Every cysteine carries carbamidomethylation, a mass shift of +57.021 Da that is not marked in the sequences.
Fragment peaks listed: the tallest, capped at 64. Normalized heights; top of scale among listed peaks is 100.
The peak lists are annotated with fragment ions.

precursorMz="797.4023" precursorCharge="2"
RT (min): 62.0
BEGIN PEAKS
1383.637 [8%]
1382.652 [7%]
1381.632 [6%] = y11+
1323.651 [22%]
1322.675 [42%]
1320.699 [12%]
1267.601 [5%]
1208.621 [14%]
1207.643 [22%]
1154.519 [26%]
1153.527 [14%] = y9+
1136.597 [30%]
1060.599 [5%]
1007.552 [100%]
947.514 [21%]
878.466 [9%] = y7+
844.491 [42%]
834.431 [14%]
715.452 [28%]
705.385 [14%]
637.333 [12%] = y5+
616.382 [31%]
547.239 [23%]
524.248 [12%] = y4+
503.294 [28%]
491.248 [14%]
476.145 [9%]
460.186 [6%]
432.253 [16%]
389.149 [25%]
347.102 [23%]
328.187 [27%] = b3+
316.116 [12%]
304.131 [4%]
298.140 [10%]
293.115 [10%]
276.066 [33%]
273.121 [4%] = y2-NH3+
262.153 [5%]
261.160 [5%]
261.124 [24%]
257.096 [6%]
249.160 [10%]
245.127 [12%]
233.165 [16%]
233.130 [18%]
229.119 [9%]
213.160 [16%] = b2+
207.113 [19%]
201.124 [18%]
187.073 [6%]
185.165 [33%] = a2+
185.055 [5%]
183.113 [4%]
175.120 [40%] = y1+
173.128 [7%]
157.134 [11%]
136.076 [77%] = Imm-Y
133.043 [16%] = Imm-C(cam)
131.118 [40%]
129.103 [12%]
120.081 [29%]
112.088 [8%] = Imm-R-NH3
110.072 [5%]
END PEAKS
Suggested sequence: VIDICDQLIAYDR
Assignment confidence: 99%
Modifications: only the fixed ones
Elemental formula: C69H112N18O23S
Error: +2.0 ppm
Share of listed intensity explained: 23%
Bond coverage: 7 of 12
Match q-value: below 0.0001
Protein: Tetratricopeptide repeat protein (FUT82_15070, A0A0B7GWD4)
Residues: 259-271
Neutral mass: 1592.790 Da
Probably mixed in: LCDAEYEVLAGLSR (2+), giving y2+ 262.153, b3+ 389.149, b4+ 460.186, y5+ 503.294, y6+ 616.382, y7+ 715.452, y8+ 844.491, y9+ 1007.552, y10+ 1136.597

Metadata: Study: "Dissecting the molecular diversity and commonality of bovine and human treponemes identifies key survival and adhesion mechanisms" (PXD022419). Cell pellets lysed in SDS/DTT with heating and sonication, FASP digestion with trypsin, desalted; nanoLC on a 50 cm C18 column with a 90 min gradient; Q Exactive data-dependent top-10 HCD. The sample: material: cell pellet. The proteins underwent trypsin digestion. The mass spectrometer was Q Exactive.